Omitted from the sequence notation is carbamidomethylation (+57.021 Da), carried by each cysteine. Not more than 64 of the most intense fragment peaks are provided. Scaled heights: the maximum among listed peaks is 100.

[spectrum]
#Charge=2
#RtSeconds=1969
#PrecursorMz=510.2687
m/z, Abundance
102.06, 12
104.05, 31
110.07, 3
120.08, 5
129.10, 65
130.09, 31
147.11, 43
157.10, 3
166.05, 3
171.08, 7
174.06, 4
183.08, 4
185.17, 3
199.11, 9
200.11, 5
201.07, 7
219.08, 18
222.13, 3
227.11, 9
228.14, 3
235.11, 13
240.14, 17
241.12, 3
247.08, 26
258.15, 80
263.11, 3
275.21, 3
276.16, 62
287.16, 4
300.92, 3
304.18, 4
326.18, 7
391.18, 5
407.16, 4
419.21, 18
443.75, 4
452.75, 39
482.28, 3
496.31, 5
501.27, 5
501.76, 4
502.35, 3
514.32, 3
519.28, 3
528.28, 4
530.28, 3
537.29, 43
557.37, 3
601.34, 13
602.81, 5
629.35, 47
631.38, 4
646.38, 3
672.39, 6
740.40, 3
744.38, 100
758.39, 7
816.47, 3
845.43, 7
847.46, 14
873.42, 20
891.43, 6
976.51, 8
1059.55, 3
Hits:
1. DFRPIDEK, 50%
2. DFRPLDEK, 50%
I/L variants: identical fragment masses.
Observed mass: 1018.523 Da
Assigned peaks (first sequence): 744.38 is b6, 258.15 is y2-H2O, 129.10 is y1-H2O, 276.16 is y2, 629.35 is b5, 147.11 is y1, 452.75 is y7^2, 130.09 is y1-NH3, 873.42 is b7, 419.21 is b3, 235.11 is a2, 102.06 is E immonium, 845.43 is a7, 326.18 is int(PID), 391.18 is y3, 120.08 is F immonium, 501.27 is precursor-H2O^2, 304.18 is int(FR), 443.75 is y7-H2O^2, 263.11 is b2, 482.28 is int(RPID), 740.40 is y6-NH3, 514.32 is int(FRPI)

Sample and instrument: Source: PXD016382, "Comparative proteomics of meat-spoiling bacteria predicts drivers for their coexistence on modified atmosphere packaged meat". The digestion used trypsin. For these measurements the instrument was Q Exactive HF-X and fragmentation was done by HCD.